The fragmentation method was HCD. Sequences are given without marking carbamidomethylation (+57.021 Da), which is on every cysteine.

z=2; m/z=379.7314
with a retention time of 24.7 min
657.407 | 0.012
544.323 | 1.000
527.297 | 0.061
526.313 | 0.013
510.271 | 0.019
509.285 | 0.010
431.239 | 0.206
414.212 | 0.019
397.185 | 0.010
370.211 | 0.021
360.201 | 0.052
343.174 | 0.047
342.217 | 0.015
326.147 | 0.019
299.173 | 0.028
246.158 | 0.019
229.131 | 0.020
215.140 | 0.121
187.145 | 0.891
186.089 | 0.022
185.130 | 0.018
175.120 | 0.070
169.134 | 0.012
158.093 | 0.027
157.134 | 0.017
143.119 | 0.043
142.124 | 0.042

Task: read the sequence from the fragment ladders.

Converting the precursor at m/z 379.7314 (2+) to neutral mass gives 757.448 Da.

In the y series, reading runs from the C-terminus and begins at water plus a proton (19.018):
y1 175.120: +156.102 = R
y2 246.158: +71.038 = A
y3 360.201: +114.043 = N
y4 431.239: +71.038 = A
y5 544.323: +113.084 = L/I
y6 657.407: +113.084 = L/I
Beyond the last y ion, up to the whole peptide (MH+): 101.05 = T

Spectrum assigned to TILANAR (calc. 757.445 Da). The mass differences alone cannot distinguish L from I.

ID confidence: near certain
Explained peaks: LA-CO internal at 157.134 | y(1)-NH3 at 158.093 | y(1) at 175.120 | LA internal at 185.130 | AN internal at 186.089 | a(2) at 187.145 | b(2) at 215.140 | y(2)-NH3 at 229.131 | y(2) at 246.158 | LAN internal at 299.173 | y(3)-NH3 at 343.174 | y(3) at 360.201 | LANA internal at 370.211 | y(4)-NH3 at 414.212 | y(4) at 431.239 | y(5)-NH3 at 527.297 | y(5) at 544.323 | y(6) at 657.407